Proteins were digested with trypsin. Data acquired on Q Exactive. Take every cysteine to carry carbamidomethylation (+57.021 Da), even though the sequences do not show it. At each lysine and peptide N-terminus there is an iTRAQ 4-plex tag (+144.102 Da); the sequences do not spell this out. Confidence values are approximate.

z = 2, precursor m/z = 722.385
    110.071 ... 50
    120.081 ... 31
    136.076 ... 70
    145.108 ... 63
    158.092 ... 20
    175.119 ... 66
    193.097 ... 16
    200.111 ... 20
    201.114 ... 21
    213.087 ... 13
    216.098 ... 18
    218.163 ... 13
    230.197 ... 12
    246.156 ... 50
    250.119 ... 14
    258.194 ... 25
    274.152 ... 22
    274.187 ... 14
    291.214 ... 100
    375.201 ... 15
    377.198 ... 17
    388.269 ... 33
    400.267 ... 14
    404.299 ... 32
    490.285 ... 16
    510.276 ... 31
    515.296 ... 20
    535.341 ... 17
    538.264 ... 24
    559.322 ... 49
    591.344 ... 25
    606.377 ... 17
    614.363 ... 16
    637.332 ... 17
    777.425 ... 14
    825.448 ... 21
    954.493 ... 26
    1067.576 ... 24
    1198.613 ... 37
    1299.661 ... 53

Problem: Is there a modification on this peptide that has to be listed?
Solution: No, none to report.

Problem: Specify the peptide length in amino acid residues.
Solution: The peptide is 11 residues long.

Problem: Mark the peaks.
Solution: 175.119: y1 +R, 825.448: y7, 954.493: y8 +E, 1067.576: y9 +L, 1198.613: y10 +M, 246.156: b1 +T, 377.198: b2 +M, 490.285: b3 +L, 158.092: y1-NH3, 218.163: a1, 136.076: Imm-Y, 145.108: cleaved tag

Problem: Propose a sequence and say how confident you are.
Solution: TMLESSSYLIR
Conf.: almost certain

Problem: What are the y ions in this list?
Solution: y1, y7, y8, y9 and y10.

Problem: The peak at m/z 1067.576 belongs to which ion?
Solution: m/z 1067.576 = y9; the last 9 residues (LESSSYLIR), charge 1+.